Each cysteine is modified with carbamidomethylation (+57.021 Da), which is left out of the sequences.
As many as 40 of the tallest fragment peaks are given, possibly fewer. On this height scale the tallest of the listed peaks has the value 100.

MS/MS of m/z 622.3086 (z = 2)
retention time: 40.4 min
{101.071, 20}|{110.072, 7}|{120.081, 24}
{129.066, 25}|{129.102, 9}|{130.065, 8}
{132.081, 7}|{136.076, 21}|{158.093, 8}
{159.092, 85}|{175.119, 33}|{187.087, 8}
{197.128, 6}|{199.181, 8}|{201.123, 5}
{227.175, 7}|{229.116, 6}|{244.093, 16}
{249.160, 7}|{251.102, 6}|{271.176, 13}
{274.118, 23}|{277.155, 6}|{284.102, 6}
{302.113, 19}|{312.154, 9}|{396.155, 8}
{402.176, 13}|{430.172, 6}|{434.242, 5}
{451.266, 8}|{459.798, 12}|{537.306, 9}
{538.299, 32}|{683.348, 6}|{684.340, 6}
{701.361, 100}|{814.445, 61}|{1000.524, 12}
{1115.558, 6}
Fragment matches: 175.119 y1+ +R; 451.266 y3+ +YL; 538.299 y4+ +S; 701.361 y5+ +Y; 814.445 y6+ +L; 1000.524 y7+ +W; 1115.558 y8+ +D; 129.066 b2+ +GA; 244.093 b3+ +D; 430.172 b4+ +W; 158.093 y1-NH3+; 271.176 y2-NH3+; 434.242 y3-NH3+; 683.348 y5-H2O+; 684.340 y5-NH3+; 101.071 a2+; 402.176 a4+; 249.160 internal LY-CO; 251.102 internal YS; 274.118 internal DW-CO; 277.155 internal LY; 302.113 internal DW; 136.076 immonium Y; 159.092 immonium W
Proposed peptide: GADWLYSYLR
Confidence in the match: 99%
Modified residues: none
Molecular formula: C59H82N14O16
Theoretical neutral mass: 1242.6033 Da
Precursor mass error: -0.5 ppm
Intensity explained: 79%

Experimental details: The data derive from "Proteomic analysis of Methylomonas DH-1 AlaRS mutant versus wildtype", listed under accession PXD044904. This sample is of Methylomonas sp. origin. Experimental condition: strain: DH-1; material: cells; medium: nitrate mineral salts medium with 20% methane. The proteins had been digested by trypsin. The instrument was Q Exactive Plus, and the fragmentation method was HCD.